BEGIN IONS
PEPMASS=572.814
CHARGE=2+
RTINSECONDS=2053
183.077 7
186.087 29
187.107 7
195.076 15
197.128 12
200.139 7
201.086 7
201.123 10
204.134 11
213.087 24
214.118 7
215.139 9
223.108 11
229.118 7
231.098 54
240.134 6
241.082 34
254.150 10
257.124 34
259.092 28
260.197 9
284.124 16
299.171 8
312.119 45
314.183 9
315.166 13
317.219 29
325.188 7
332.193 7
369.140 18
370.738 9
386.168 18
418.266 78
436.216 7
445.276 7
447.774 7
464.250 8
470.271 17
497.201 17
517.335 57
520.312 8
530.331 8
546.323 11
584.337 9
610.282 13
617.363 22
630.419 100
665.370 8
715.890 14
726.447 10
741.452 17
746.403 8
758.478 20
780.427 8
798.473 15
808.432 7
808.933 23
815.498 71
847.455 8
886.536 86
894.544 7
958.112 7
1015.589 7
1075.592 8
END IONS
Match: EEAGQIVTGLK
Match probability: 99%
Modified residues: none
Monoisotopic mass: 1143.6136 Da
Intensity explained: 67%
Cleavages seen: 8 of 10
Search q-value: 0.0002
Protein: Argininosuccinate lyase (argH, Q8KDJ5)
Residues: 61-71
Taxon: Chlorobaculum tepidum
Measured neutral mass: 1143.613 Da
Order not fixed by the main ion series: L10-K11
Labelled peaks: 260.197 y2, 317.219 y3, 418.266 y4, 517.335 y5, 630.419 y6, 758.478 y7, 815.498 y8, 886.536 y9, 259.092 b2, 741.452 y7-NH3, 370.738 y7-H2O++, 798.473 y8-NH3, 241.082 b2-H2O, 312.119 b3-H2O, 369.140 b4-H2O, 497.201 b5-H2O, 610.282 b6-H2O, 231.098 a2, 183.077 EA-H2O internal, 186.087 GQ internal, 201.086 EA internal, 201.123 VT internal, 257.124 AGQ internal, 299.171 GQI internal, 386.168 EAGQ internal

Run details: The material is from Chlorobaculum tepidum TLS. Sample conditions: material: extracellular sulfur globules; time: 20 hours post incubation. enzyme=trypsin. The data were collected using HCD fragmentation.